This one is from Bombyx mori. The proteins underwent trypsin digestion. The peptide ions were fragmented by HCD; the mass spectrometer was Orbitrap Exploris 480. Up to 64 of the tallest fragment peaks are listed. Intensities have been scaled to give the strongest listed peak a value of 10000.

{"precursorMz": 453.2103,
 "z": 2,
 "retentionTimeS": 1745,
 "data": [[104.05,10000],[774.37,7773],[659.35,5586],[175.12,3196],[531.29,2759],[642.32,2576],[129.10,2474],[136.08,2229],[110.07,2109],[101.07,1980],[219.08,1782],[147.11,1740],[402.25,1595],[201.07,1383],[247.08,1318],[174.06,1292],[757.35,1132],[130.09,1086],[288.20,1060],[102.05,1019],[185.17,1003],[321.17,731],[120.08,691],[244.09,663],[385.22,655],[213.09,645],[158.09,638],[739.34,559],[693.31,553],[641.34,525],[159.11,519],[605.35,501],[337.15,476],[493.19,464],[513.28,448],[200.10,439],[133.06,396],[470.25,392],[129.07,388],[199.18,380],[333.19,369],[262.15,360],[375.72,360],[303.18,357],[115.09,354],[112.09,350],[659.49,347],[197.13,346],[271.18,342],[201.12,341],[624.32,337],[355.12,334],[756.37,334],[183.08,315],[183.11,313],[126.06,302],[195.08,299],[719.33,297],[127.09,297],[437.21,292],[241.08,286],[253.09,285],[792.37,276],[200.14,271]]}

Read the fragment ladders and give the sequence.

The precursor is at m/z 453.2103, its charge is 2+, and its neutral mass is 904.406 Da.

y ladder as read from the C-terminus, with water plus a proton (19.018) as the base:
y1 175.12: +156.10 = R
y2 288.20: +113.08 = L/I
y3 402.25: +114.05 = N
y4 531.29: +129.04 = E
y5 659.35: +128.06 = Q
y6 774.37: +115.02 = D
Last y ion to whole peptide (MH+): 131.04 = M

The peptide in the match is MDQENLR, at 904.407 Da by calculation. The ladders do not distinguish L from I.

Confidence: 0.99
Ion assignments:
- 101.07: immonium Q
- 102.05: immonium E
- 104.05: immonium M
- 112.09: immonium R-NH3
- 158.09: y(1)-NH3
- 175.12: y(1)
- 219.08: a(2)
- 244.09: DQ internal
- 247.08: b(2)
- 271.18: y(2)-NH3
- 288.20: y(2)
- 321.17: y(5)-H2O^2
- 385.22: y(3)-NH3
- 402.25: y(3)
- 513.28: y(4)-H2O
- 531.29: y(4)
- 641.34: y(5)-H2O
- 642.32: y(5)-NH3
- 659.35: y(5)
- 756.37: y(6)-H2O
- 757.35: y(6)-NH3
- 774.37: y(6)